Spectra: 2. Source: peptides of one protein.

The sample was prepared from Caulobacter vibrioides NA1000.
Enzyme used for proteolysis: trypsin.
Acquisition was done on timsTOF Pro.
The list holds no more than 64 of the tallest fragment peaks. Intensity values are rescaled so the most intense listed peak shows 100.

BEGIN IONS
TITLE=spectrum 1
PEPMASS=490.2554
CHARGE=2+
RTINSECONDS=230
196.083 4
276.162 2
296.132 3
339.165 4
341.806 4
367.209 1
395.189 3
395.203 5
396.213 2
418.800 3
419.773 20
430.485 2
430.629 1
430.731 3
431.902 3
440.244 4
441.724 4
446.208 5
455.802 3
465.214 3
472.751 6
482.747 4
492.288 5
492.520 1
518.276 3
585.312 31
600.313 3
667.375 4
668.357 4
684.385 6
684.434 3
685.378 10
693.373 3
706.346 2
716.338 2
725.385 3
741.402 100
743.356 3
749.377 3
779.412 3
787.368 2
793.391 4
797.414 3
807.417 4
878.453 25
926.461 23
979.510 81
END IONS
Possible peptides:
1. THGVSVSHR | 0.90
Identified fragments:
296.132	b3
367.209	a4
395.203	b4
430.731	y8-H2O 2+
585.312	y5
684.385	y6
741.402	y7
878.453	y8
979.510	parent

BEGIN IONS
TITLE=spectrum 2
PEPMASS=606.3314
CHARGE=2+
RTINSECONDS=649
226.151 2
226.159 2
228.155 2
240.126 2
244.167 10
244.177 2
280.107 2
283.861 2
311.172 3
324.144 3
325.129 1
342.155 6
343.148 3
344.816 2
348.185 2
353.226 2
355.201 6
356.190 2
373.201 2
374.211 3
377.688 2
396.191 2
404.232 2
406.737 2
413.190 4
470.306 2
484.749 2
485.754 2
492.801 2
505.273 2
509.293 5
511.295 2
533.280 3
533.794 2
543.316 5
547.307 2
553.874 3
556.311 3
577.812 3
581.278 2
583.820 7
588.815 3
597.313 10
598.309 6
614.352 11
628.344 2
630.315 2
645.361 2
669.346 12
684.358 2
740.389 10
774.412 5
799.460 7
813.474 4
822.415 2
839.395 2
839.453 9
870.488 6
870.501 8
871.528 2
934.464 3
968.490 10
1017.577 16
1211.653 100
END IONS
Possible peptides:
1. GHFAK[Carbamidomethyl]AAVEPK | 0.90
Identified fragments:
244.167	y2
324.144	b3-H2O
342.155	b3
355.201	y3-H2O
373.201	y3
404.232	internal FAK[Carbamidomethyl]
413.190	b4
484.749	b9 2+
509.293	y9 2+
533.280	b10 2+
543.316	y5
577.812	y10 2+
581.278	b5-NH3
597.313	y6-NH3
598.309	b5
614.352	y6
669.346	b6
740.389	b7
799.460	y7
822.415	b8-NH3
839.453	b8
870.501	y8
968.490	b9
1017.577	y9
1211.653	parent

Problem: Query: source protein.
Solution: Large ribosomal subunit protein uL3 (rplC, Q9A8V3).

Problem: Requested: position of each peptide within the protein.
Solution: GHFAKAAVEPK (72-82), THGVSVSHR (139-147).

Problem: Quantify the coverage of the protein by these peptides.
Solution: Out of 255 residues, 20; that is 8%.